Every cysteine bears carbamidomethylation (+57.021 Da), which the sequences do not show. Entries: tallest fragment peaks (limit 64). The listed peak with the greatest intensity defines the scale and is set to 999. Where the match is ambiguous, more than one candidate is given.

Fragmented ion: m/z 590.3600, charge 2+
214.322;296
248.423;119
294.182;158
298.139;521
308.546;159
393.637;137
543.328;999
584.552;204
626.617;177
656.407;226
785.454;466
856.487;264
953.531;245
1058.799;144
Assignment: LLPAELPAK(lac)R
Est. probability: 75%
Observed mass: 1178.705 Da
Assigned peaks: 543.33 = y4, 656.41 = y5 +L, 785.45 = y6 +E, 856.49 = y7 +A, 953.53 = y8 +P, 298.14 = int PAE

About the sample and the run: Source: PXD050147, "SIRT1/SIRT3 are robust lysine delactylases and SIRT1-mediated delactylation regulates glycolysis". The sample material stems from Homo sapiens. Experimental condition: strain: HepG2; material: cells; health: hepatoblastoma; genotype: SIRT1 knockout; extract: lysine lactylation peptide enrichment (pan anti-Kla). The enzyme used for digestion was trypsin. The instrument was Q Exactive HF, and the fragmentation method was HCD.